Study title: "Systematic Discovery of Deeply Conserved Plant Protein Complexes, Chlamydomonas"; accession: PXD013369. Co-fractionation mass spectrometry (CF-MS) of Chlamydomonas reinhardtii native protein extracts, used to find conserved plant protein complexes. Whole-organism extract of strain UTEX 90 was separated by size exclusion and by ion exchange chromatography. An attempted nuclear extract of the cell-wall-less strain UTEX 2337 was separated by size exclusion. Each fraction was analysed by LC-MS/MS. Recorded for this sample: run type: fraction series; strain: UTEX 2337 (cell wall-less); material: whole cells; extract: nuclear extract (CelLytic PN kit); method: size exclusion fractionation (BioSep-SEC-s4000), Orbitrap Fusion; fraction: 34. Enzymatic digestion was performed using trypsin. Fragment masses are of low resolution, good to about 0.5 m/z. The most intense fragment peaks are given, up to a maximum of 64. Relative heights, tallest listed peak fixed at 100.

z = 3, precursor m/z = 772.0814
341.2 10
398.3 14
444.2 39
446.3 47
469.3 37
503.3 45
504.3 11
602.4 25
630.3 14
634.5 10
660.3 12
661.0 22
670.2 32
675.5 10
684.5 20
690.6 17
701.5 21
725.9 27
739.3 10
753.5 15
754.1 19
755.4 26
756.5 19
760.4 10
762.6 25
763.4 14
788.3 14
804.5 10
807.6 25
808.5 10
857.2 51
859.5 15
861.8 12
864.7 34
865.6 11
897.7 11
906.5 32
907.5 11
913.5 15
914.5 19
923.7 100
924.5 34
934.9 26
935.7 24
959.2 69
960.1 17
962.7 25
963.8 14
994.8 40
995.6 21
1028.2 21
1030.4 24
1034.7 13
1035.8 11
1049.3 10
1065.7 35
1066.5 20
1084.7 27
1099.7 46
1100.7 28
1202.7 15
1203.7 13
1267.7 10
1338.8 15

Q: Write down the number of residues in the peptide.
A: Residues: 24.

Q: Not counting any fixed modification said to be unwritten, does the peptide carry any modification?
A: No, none.

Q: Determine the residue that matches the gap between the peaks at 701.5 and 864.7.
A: The peaks are 163.2 apart, matching tyrosine (Y) with residue mass 163.1.

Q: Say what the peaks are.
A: 446.3 is y3, 503.3 is y4, 602.4 is y5, 701.5 is y6, 864.7 is y7, 1034.7 is y9, 675.5 is y12²⁺, 923.7 is y18²⁺, 959.2 is y19²⁺, 994.8 is y20²⁺, 1030.4 is y21²⁺, 1065.7 is y22²⁺, 398.3 is b5, 469.3 is b6, 725.9 is b17²⁺, 807.6 is b18²⁺, 857.2 is b19²⁺, 906.5 is b20²⁺, 1028.2 is b22²⁺, 1084.7 is b23²⁺, 897.7 is b20-H2O²⁺, 504.3 is y4+i, 865.6 is y7+i

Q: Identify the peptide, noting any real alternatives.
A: ALAAAAPAAAADLDSGLYVVGWLK 0.99

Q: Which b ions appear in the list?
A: b5, b6, b17, b18, b19, b20, b22 and b23.

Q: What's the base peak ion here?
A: The peak at m/z 923.7 comes from y18²⁺, that is, the last 18 residues (PAAAADLDSGLYVVGWLK), charge 2+.